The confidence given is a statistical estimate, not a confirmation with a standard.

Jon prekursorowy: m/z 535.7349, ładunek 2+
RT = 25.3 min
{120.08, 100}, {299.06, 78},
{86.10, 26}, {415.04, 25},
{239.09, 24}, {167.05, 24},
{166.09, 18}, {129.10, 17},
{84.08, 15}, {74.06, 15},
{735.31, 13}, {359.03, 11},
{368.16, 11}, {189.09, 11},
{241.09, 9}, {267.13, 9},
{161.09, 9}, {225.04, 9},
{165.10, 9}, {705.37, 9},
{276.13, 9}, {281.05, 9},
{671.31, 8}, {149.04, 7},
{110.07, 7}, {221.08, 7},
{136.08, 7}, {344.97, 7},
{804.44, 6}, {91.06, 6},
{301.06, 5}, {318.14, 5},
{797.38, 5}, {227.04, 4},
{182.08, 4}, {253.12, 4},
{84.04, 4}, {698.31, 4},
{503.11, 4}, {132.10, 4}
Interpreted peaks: 74.06 a1+; 110.07 imm H; 120.08 imm F; 161.09 a2+; 166.09 y1+; 189.09 b2+; 253.12 y2+; 318.14 b3-H2O+; 368.16 y6++; 671.31 y6-CH4SO+; 735.31 y6+
ID: TSFPM(+15.99)THSF (99%)
Mass error: +1.3 ppm
Measured neutral mass: 1069.455 Da
Stretches of unproven order: T1-S2, P4-H7

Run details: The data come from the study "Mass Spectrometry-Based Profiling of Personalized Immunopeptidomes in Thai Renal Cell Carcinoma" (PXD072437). The sample comes from Homo sapiens. Experimental condition: material: kidney tumour tissue; clinical group: renal cell carcinoma; extract: HLA class I immunopeptides (W6/32 immunoprecipitation); fraction: 4. The workflow contained no protease digestion step. Run on Q Exactive HF.